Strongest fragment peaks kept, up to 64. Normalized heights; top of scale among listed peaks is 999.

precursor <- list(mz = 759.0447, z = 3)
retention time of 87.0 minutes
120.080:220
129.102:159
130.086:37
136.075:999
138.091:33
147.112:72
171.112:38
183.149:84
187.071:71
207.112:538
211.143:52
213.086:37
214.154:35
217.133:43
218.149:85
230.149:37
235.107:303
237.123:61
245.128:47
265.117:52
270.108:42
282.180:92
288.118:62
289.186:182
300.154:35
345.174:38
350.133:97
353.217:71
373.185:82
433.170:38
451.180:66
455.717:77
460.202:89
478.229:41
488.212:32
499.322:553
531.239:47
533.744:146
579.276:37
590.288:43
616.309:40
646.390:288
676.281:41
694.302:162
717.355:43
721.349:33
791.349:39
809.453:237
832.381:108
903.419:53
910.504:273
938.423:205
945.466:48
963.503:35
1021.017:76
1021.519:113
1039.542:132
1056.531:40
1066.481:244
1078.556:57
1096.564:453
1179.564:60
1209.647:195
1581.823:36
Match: YADTKDPFQLGETYFPIAAK - very high, 99%
Chemical formula: C107H155N23O32
Theoretical neutral mass: 2274.1208 Da
Matched intensity: 92%
Bonds covered: 18 of 19
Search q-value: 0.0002
Protein match: Heme-copper oxidase subunit I (coxA1, A0A060HUC8)
Residues: 474-493
Protein's organism: Nitrososphaera viennensis
Order taken from the database: P16-I17
Assignments: imm. Y 136.08; y5 499.32; a2 207.11; y10 1096.56; b2 235.11; y6 646.39; y8 910.50; b9 1066.48; y7 809.45; imm. F 120.08; b8 938.42; y11 1209.65; y3 289.19; b6 694.30; y1-H2O 129.10; b9^2 533.74; y9 1039.54; y18^2 isotope 1021.52; b3 350.13; int(PIA) 282.18; int(DTKD) 460.20; y2 218.15; int(PI-CO) 183.15; int(PFQ) 373.19; y18^2 1021.02; y1 147.11; int(AD) 187.07; int(PIAA) 353.22; b4 451.18; int(ADT) 288.12; int(TY-CO) 237.12; b10 1179.56; y10-H2O 1078.56; int(PI) 211.14; int(TY) 265.12; int(PF) 245.13; b10^2 590.29; int(PF-CO) 217.13; int(ADT-H2O) 270.11; y19^2 1056.53; b7 791.35; int(DTK) 345.17; b4-H2O 433.17; int(LG) 171.11; b5 579.28; y1-NH3 130.09; int(DP) 213.09; int(TK) 230.15; y14 1581.82; int(LGE) 300.15; y17^2 963.50; int(DPFQ) 488.21

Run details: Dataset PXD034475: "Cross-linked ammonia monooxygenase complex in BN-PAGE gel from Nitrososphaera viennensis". The sample was sourced from Nitrososphaera viennensis EN76. Membranes from ultracentrifugation, DDM extraction, BN-PAGE; AMO band cut and cross-linked in-gel with DSSO, trypsin digestion; nano-LC (UltiMate 3000 RSLC) on Q Exactive HF-X, with or without FAIMS at CV -40/-55/-70 V. Recorded for this sample: strain: EN76; material: membrane protein complex (ammonia monooxygenase band); treatment: DSSO cross-linking; medium: freshwater medium with ammonium chloride and pyruvate, continuous culture; extract: DDM membrane extract, BN-PAGE band 7. Proteins were proteolysed with trypsin. These are HCD spectra.